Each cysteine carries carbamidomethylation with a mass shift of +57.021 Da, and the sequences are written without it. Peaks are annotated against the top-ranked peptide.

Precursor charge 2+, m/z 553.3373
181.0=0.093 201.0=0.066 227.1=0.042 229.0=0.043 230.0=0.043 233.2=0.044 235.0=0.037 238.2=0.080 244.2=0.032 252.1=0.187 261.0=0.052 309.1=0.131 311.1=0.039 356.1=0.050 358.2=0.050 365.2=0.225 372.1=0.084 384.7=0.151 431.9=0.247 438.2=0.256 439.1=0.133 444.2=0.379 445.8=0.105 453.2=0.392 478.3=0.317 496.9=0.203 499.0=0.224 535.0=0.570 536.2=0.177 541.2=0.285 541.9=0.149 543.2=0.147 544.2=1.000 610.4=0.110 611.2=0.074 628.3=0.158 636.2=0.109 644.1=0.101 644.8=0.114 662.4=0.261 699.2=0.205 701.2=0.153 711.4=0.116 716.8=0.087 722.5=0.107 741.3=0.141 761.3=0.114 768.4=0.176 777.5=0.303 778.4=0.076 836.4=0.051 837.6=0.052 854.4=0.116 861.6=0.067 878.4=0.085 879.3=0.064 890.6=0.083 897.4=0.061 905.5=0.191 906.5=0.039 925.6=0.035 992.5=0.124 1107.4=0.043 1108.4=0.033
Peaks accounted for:
* 181.0 = y1
* 252.1 = y2
* 365.2 = y3
* 478.3 = y4
* 662.4 = y6
* 777.5 = y7
* 905.5 = y8
* 453.2 = y8++
* 992.5 = y9
* 496.9 = y9++
* 201.0 = b2
* 444.2 = b4
* 628.3 = b6
* 741.3 = b7
* 854.4 = b8
* 925.6 = b9
* 235.0 = y2-NH3
* 311.1 = b3-H2O
* 836.4 = b8-H2O
* 544.2 = prec-H2O++
* 778.4 = y7 isotope
* 906.5 = y8 isotope
Putative IDs:
* ISQDLALIAR(+6.02) | 99%
Error: +0.2 ppm | Intensity explained: 47% | Bond coverage: 8 of 9 | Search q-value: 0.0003

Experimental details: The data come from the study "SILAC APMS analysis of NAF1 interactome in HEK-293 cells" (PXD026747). The sample is from Homo sapiens. SILAC (light/medium/heavy) GFP-Trap IP, SDS-PAGE, ten gel slices, in-gel trypsin digestion, nanoLC on LTQ Orbitrap Elite, CID in ion trap. Sample conditions: strain: Flp-In T-REx 293; material: cells; time: 3 h induction. Protease: trypsin. The measurements were made on LTQ Orbitrap Elite. The fragment scans are low resolution (about ±0.5 m/z).